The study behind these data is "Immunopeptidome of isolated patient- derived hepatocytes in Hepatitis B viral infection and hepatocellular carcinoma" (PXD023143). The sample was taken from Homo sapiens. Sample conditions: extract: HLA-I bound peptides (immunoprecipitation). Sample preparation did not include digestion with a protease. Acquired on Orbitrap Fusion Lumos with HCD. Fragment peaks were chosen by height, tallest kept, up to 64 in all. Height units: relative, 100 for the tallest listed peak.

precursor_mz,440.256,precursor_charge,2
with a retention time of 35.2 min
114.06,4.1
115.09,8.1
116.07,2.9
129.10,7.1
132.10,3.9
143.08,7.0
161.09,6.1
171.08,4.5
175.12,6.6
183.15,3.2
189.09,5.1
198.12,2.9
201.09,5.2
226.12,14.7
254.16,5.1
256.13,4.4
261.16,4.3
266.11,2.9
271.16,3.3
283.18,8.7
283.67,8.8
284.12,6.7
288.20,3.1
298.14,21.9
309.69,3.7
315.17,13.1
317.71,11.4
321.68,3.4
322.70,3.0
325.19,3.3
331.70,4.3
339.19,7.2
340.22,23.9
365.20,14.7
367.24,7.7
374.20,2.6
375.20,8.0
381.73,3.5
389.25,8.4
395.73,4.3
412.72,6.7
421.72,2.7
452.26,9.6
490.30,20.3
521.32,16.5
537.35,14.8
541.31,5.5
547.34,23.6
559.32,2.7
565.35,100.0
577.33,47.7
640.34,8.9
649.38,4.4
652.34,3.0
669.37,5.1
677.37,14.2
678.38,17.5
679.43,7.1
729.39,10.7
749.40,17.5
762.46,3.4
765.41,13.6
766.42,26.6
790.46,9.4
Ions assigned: 315.17 y3 +PQA, 669.37 y6 +RPT, 766.42 y7 +P, 367.24 b3 +LPR, 565.35 b5 +PT, 283.18 b5^2+, 331.70 b6^2+ +P, 790.46 b7 +Q, 395.73 b7^2+, 201.09 y2-NH3, 298.14 y3-NH3, 652.34 y6-NH3, 749.40 y7-NH3, 375.20 y7-NH3^2+, 547.34 b5-H2O, 322.70 b6-H2O^2+, 183.15 a2, 537.35 a5, 762.46 a7, 452.26 int. PRPT, 677.37 int. PRPTPQ
Candidates, best first:
1) LPRPTPQA (confidence 99%)
Elemental formula: C39H66N12O11
Cleavages seen: 6 of 7
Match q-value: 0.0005
Protein: Disabled homolog 2 (DAB2, P98082)
Species: Homo sapiens